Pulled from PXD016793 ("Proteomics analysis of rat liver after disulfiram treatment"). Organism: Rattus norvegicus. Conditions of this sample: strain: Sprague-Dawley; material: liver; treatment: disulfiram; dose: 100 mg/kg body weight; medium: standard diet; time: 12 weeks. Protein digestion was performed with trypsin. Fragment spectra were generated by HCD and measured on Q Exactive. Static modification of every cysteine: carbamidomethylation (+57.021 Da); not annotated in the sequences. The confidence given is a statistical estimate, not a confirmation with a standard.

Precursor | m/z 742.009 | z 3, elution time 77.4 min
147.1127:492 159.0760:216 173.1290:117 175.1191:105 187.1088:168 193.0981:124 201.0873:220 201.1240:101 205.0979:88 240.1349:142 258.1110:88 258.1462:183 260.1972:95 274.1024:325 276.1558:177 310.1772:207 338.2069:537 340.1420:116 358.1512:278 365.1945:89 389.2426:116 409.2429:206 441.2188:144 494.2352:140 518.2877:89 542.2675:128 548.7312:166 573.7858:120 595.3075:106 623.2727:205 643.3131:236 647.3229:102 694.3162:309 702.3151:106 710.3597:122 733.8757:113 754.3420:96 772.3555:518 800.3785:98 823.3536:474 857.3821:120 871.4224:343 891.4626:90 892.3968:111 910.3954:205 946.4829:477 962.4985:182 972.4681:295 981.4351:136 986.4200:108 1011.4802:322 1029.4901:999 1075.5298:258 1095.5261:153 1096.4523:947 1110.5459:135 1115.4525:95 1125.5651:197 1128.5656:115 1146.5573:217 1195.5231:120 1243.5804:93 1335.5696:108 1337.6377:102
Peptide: GLGHEEAESADVGTVETTMYK
Conf.: very strong
Alternative assignments: nothing close
PTMs: none | Chemical formula: C93H146N24O37S | Monoisotopic mass: 2223.0001 Da | Matched intensity: 64% | From protein: Interferon gamma inducible protein, isoform CRA_a (Ifi47, A6HDU9) | Residues: 108-128
Marked peaks: 147.1127 = y1, 310.1772 = y2, 441.2188 = y3, 542.2675 = y4, 643.3131 = y5, 772.3555 = y6, 871.4224 = y7, 972.4681 = y8, 1029.4901 = y9, 1128.5656 = y10, 1243.5804 = y11, 365.1945 = b4, 494.2352 = b5, 623.2727 = b6, 694.3162 = b7, 823.3536 = b8, 910.3954 = b9, 981.4351 = b10, 1096.4523 = b11, 548.7312 = b11 2+, 1195.5231 = b12, 892.3968 = b18 2+, 754.3420 = y6-H2O, 1011.4802 = y9-H2O, 1110.5459 = y10-H2O, 857.3821 = y16-NH3 2+, 1335.5696 = b14-H2O, 159.0760 = internal SA, 173.1290 = internal TV-CO, 201.0873 = internal EA, 201.1240 = internal TV, 240.1349 = internal VGT-H2O, 258.1462 = internal VGT, 274.1024 = internal SAD